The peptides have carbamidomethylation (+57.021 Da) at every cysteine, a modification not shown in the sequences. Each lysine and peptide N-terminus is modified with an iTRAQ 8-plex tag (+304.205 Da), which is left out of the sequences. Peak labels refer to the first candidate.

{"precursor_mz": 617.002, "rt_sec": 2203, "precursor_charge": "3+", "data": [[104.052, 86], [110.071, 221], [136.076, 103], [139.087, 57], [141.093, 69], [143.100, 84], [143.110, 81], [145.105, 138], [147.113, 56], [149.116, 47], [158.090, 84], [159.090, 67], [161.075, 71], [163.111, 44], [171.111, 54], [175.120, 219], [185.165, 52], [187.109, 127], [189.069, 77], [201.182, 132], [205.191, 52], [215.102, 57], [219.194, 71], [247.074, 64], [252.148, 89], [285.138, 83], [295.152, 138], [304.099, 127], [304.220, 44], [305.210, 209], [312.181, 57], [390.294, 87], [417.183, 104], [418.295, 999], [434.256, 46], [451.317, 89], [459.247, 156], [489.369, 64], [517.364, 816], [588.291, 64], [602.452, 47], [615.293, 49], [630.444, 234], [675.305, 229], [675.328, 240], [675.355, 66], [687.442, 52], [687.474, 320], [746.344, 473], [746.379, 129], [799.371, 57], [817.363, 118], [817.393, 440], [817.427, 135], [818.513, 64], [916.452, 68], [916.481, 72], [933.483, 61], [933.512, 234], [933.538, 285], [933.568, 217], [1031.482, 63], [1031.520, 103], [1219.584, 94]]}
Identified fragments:
175.120 y1
312.181 y2
459.247 y3
588.291 y4
675.328 y5
746.344 y6
817.393 y7
916.452 y8
1031.482 y9
418.295 b1
517.364 b2
630.444 b3
687.474 b4
818.513 b5
933.538 b6
158.090 y1-NH3
295.152 y2-NH3
799.371 y7-H2O
489.369 a2
602.452 a3
161.075 int GM-CO
171.111 int IG
187.109 int DV-CO
189.069 int GM
215.102 int DV
247.074 int MD
417.183 int IGMD
104.052 immonium M
110.071 immonium H
First choice: IVIGMDVAASEFHR
Conf.: 0.99
Also possible: none
Modifications: only the fixed ones
Molecular formula: C75[13C]7H133N22[15N]O23S
Monoisotopic mass: 1847.9871 Da
Share of listed intensity explained: 63%
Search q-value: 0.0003
Protein: phosphopyruvate hydratase (ENO2, A0ABI7YLD6)
Location: 273-286
Neutral mass: 1847.984 Da
Residues the ladder does not order: none

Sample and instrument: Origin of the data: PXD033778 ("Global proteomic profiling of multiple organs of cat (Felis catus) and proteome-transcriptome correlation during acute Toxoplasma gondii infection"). The sample was prepared from Felis catus. Experimental condition: time: 7 days post-infection. The sample was digested using trypsin. The mass spectrometer used for acquisition was TripleTOF 5600.